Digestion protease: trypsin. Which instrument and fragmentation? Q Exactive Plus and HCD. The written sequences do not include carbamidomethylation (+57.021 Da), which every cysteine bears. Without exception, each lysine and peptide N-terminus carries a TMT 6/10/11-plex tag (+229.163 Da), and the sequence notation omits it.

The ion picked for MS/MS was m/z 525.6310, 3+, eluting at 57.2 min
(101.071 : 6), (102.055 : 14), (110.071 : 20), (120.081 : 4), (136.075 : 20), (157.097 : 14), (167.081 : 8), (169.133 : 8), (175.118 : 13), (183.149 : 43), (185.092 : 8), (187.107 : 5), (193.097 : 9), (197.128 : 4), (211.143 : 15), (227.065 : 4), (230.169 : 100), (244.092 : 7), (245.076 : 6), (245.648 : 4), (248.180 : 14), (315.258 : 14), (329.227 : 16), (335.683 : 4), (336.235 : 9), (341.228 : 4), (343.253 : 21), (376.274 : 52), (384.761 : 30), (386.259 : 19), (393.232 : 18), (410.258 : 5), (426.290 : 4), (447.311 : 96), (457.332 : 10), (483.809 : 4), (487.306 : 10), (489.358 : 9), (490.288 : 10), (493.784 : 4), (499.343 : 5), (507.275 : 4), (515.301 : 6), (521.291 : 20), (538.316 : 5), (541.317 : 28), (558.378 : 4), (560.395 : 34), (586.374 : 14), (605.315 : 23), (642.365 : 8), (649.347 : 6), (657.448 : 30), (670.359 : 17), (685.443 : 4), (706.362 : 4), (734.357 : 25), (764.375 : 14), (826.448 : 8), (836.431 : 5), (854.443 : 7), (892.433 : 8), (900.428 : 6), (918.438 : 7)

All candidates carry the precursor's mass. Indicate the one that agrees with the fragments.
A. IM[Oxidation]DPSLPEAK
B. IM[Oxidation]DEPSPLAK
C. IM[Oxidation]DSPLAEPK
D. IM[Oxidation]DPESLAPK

Candidate B, IM[Oxidation]DEPSPLAK. Matches (b and y ions) = 5 for A, 10 for B, 4 for C and 7 for D.

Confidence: very strong, 99%
What each peak is: 376.274: y1+ +K; 447.311: y2+ +A; 560.395: y3+ +L; 657.448: y4+ +P; 329.227: y4++; 343.253: b1+ +I; 490.288: b2+ +M[Oxidation]; 605.315: b3+ +D; 734.357: b4+ +E; 918.438: b6+ +PS; 426.290: b2-CH4SO+; 541.317: b3-CH4SO+; 670.359: b4-CH4SO+; 854.443: b6-CH4SO+; 900.428: b6-H2O+; 315.258: a1+; 706.362: a4+; 102.055: imm(E); 230.169: whole tag